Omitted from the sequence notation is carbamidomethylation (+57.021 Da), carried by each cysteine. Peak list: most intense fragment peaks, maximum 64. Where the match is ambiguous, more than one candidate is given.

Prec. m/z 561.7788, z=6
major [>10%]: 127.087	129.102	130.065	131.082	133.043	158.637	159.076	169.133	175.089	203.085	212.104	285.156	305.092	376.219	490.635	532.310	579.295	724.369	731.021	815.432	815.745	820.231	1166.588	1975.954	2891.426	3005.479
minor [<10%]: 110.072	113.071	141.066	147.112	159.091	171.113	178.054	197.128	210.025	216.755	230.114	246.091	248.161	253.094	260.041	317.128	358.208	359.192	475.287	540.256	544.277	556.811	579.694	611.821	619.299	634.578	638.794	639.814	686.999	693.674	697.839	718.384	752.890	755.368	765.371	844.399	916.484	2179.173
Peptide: GTAMNPVDHPHGGGEGRNFGKHPVTPWGVQTK (probable, 90%)
Modified residues: none | Molecular formula: C147H221N47O43S | Calculated mass: 3364.6272 Da | Explained intensity: 54% | Backbone bonds with an ion: 13 of 31 | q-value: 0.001 | Taxon: Escherichia coli | Order taken from the database: G1-T2, P6-H22, P23-V24
Assigned peaks: 110.072: immonium H; 129.102: y_1-H2O+; 131.082: a_2+; 141.066: b_2-H2O+; 147.112: y_1+; 159.076: b_2+; 159.091: immonium W; 169.133: internal PV-CO; 175.089: internal AM-CO; 197.128: internal PV; 203.085: internal AM; 212.104: b_3-H2O+; 230.114: b_3+; 246.091: internal MN; 248.161: y_2+; 253.094: internal DH; 285.156: internal GVQ; 317.128: internal AMN; 358.208: y_3-H2O+; 359.192: y_3-NH3+; 376.219: y_3+; 475.287: y_4+; 532.310: y_5+; 556.811: y_10++; 718.384: y_6+; 815.432: y_7+; 916.484: y_8+; 2891.426: y_27+; 3005.479: y_28+

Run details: Origin (species): Escherichia coli. The sample: strain: chi1488 (minicell-producing); material: minicells (cell poles); extract: anti-GFP pull-down of MS2-GFP-bound RNA, on-bead tryptic digest. Enzyme: trypsin. The mass spectrometer was Q Exactive Plus. These are deconvoluted peaks, so an ion of higher charge, the precursor included, can appear at its 1+ m/z.